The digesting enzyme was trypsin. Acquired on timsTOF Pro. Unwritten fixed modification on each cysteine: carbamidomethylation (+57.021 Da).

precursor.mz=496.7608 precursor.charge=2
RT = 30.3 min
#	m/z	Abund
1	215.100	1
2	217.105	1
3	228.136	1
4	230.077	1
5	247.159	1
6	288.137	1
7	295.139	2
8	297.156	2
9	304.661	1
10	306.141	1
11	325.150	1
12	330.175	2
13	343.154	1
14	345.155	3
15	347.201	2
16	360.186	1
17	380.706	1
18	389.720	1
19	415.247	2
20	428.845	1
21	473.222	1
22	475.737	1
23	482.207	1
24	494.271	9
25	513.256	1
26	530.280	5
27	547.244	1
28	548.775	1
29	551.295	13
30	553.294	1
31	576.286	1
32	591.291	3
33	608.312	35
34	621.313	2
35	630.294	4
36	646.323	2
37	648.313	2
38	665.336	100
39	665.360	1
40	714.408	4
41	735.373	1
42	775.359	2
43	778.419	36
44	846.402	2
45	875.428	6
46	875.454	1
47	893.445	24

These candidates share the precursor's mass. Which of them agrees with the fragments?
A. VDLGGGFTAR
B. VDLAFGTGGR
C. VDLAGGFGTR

A
b and y ions matched in the spectrum: 11 for A, 5 for B and 5 for C.

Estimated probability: 99%
Fragment matches: y3 at 347.20, y4 at 494.27, y5 at 551.30, y6 at 608.31, y6++ at 304.66, y7 at 665.34, y8 at 778.42, y8++ at 389.72, y9 at 893.45, b2 at 215.10, b7 at 646.32, y3-NH3 at 330.18, y6-NH3 at 591.29, y7-NH3 at 648.31, y8-H2O++ at 380.71, y9-H2O at 875.43, internal LGG at 228.14